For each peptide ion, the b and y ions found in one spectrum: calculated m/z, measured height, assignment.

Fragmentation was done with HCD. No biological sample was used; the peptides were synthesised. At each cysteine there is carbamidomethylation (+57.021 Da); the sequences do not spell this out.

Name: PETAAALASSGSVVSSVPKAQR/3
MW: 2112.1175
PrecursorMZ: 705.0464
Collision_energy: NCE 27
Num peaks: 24
227.103 531 b2
300.185 114 y5++
328.150 365 b3
399.187 175 b4
470.225 294 b5
486.285 120 y9++
541.262 328 b6
599.362 599 y5
607.846 155 y12++
651.362 396 y13++
654.346 382 b7
694.878 624 y14++
725.383 174 b8
730.397 999 y15++
785.463 253 y7
786.939 627 y16++
822.457 699 y17++
857.976 468 y18++
872.495 395 y8
893.495 268 y19++
899.447 118 b10
944.018 610 y20++
971.563 350 y9
1008.540 142 y21++

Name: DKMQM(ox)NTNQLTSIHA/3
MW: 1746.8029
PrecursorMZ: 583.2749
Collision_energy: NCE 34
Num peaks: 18
227.114 999 y2
244.129 237 b2
340.198 140 y3
375.170 102 b3
385.214 24 y7++
427.230 214 y4
433.181 81 b7++
490.202 47 b8++
503.228 90 b4
528.278 691 y5
554.232 96 b9++
641.362 274 y6
650.264 70 b5
764.307 47 b6
769.420 82 y7
865.354 27 b7
883.463 45 y8
979.397 54 b8

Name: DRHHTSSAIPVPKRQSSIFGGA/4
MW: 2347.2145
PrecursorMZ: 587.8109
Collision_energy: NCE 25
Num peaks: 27
204.098 199 y3
273.630 95 b4++
324.154 293 b5++
351.166 245 y4
367.670 69 b6++
368.184 98 b10+++
409.194 60 b3
411.186 56 b7++
446.705 426 b8++
503.247 999 b9++
525.788 54 y10++
528.290 59 b14+++
546.253 114 b4
551.773 173 b10++
574.315 156 y11++
601.307 256 b11++
628.998 62 b17+++
647.350 112 y19+++
666.692 277 b18+++
672.375 302 y13++
715.715 154 b19+++
734.722 68 b20+++
807.952 139 y16++
851.468 294 y17++
901.992 85 y18++
1005.486 84 b9
1147.622 83 y11

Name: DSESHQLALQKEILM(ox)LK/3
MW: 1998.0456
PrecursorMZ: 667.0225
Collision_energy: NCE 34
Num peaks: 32
147.113 819 y1
203.066 271 b2
260.197 406 y2
332.109 113 b3
342.633 41 b6++
399.175 68 b7++
407.232 309 y3
434.693 97 b8++
445.773 216 y7++
491.235 47 b9++
509.802 58 y8++
520.316 390 y4
556.200 242 b5
566.344 88 y9++
601.862 115 y10++
633.400 389 y5
658.405 55 y11++
683.833 234 b12++
684.258 630 b6
722.434 95 y12++
740.376 97 b13++
762.443 675 y6
790.963 134 y13++
796.918 51 b14++
797.342 545 b7
834.479 228 y14++
868.380 999 b8
890.538 438 y7
981.464 415 b9
1018.597 97 y8
1109.522 165 b10
1131.681 64 y9

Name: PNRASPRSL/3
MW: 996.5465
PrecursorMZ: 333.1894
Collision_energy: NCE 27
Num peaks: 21
132.102 16 y1
184.606 43 b3++
212.103 13 b2
219.134 26 y2
220.124 25 b4++
236.648 21 y4++
263.640 27 b5++
280.164 4 y5++
312.167 4 b6++
368.204 13 b3
375.235 20 y3
390.217 10 b7++
393.733 65 y7++
433.733 44 b8++
439.241 12 b4
450.754 999 y8++
472.288 192 y4
526.273 24 b5
559.320 53 y5
630.357 75 y6
779.427 12 b7

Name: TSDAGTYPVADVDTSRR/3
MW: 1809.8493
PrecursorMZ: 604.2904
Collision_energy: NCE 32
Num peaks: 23
175.119 125 y1
189.087 280 b2
260.154 33 y4++
304.114 302 b3
367.201 91 y6++
375.151 59 b4
424.715 14 y7++
432.173 18 b5
460.233 47 y8++
509.767 22 y9++
519.300 158 y4
533.220 17 b6
558.294 690 y10++
639.826 372 y11++
690.349 301 y12++
718.860 999 y13++
733.395 103 y6
754.379 650 y14++
811.892 684 y15++
848.422 24 y7
855.408 151 y16++
919.459 29 y8
1115.580 56 y10

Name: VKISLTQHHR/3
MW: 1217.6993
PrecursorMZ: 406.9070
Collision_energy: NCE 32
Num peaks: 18
156.593 14 y2++
175.119 999 y1
225.122 99 y3++
228.171 176 b2
271.189 27 b5++
289.151 46 y4++
312.178 482 y2
339.675 434 y5++
341.255 84 b3
396.217 357 y6++
439.733 934 y7++
449.237 651 y3
496.275 653 y8++
577.295 428 y4
678.343 865 y5
791.427 358 y6
878.459 751 y7
991.543 81 y8

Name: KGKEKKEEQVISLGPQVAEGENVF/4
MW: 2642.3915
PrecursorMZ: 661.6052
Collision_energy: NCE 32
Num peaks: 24
166.086 999 y1
186.124 40 b2
265.155 47 y2
518.966 43 b14+++
592.835 93 b10++
594.004 199 b16+++
627.026 134 b17+++
649.377 143 b11++
650.705 73 b18+++
692.893 118 b12++
693.720 48 b19+++
712.727 38 b20+++
749.435 241 b13++
755.741 62 b21+++
777.946 551 b14++
793.755 52 b22+++
826.778 108 b23+++
890.502 452 b16++
940.036 269 b17++
975.555 133 b18++
1040.076 116 b19++
1068.587 48 b20++
1133.108 44 b21++
1190.129 57 b22++

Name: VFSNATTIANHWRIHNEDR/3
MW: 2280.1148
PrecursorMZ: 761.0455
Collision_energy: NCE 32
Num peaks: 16
175.119 419 y1
247.144 264 b2
290.146 110 y2
563.281 65 y8++
670.290 55 y5
688.832 77 y10++
724.351 262 y11++
780.893 136 y12++
783.374 55 y6
831.416 315 y13++
881.940 528 y14++
917.459 315 y15++
974.480 394 y16++
1017.996 999 y17++
1091.531 157 y18++
1262.614 60 y9

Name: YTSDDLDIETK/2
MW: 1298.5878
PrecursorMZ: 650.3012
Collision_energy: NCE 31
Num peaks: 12
147.113 147 y1
248.160 163 y2
265.118 385 b2
377.203 160 y3
490.287 160 y4
568.770 26 y10++
605.314 169 y5
718.398 148 y6
833.425 184 y7
948.452 212 y8
1035.484 999 y9
1136.532 308 y10

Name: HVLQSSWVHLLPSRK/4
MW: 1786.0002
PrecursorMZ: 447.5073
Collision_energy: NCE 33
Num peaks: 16
147.113 688 y1
237.135 776 b2
300.695 90 y5++
350.219 540 b3
390.246 104 y3
425.767 594 y7++
475.301 212 y8++
478.277 232 b4
487.299 999 y4
565.309 84 b5
568.340 171 y9++
600.383 579 y5
611.856 179 y10++
655.372 185 y11++
713.467 411 y6
850.526 268 y7

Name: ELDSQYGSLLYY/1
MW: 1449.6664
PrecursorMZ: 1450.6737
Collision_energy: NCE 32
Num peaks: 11
243.134 395 b2
345.145 382 y2
358.161 498 b3
445.193 431 b4
573.251 999 b5
736.315 910 b6
793.336 384 b7
878.429 110 y7
880.368 743 b8
993.452 579 b9
1106.536 154 b10

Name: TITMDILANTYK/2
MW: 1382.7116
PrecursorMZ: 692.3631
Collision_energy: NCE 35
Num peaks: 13
147.113 649 y1
215.139 999 b2
310.176 214 y2
316.187 290 b3
411.224 186 y3
525.267 283 y4
596.304 499 y5
675.338 73 b6
709.388 530 y6
822.472 308 y7
937.499 460 y8
1068.539 228 y9
1169.587 619 y10

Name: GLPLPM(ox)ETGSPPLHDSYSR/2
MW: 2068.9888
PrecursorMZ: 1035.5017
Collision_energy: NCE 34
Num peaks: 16
175.119 117 y1
268.166 261 b3
512.246 280 y4
536.265 184 y9++
627.273 191 y5
764.332 160 y6
845.380 607 y15++
877.416 68 y7
950.449 80 y17++
974.469 172 y8
1071.522 999 y9
1158.554 172 y10
1215.575 306 y11
1316.623 297 y12
1445.666 189 y13
1689.754 112 y15